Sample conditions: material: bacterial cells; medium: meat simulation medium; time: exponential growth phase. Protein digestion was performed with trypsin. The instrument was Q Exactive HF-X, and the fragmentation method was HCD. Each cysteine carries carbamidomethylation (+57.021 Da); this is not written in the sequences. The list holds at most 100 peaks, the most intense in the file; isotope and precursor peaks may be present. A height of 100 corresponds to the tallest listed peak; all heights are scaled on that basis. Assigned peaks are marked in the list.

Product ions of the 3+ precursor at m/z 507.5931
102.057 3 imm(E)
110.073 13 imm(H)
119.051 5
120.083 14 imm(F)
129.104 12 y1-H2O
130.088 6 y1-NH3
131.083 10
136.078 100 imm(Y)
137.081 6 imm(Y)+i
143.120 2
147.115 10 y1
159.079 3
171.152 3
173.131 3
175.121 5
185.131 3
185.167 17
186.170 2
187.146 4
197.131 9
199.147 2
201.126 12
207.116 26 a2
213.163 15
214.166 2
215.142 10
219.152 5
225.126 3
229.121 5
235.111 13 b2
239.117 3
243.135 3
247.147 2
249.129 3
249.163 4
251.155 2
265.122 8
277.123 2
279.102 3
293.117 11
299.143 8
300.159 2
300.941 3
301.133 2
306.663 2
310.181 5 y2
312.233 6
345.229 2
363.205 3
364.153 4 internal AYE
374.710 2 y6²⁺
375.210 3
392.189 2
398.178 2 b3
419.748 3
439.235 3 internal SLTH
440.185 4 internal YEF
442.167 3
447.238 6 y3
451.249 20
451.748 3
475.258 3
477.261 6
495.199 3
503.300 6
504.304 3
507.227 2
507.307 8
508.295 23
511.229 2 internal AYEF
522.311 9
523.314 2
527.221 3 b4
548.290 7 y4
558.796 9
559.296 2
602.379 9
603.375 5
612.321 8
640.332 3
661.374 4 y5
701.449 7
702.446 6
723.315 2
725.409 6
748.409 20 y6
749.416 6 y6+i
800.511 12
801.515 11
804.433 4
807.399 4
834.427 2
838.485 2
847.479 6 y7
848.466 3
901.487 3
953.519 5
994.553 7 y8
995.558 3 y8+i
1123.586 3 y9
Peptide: YAYEFVSLTHYK
Reliability: 0.99
Also possible: nothing close
Modifications: none | Theoretical neutral mass: 1519.7347 Da | Precursor error: +14.9 ppm | Explained intensity: 42% | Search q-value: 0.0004 | Source protein: PD-(D/E)XK motif protein (MX635_10175, A0AAW8REZ8) | Residues: 253-264 | Organism: Carnobacterium divergens | Precursor neutral mass: 1519.757 Da
Probably co-isolated: VIVVVSAIGR (2+), giving 175.121 y1; 213.163 b2; 312.233 b3; 345.229 y3; 503.300 y5; 800.511 y8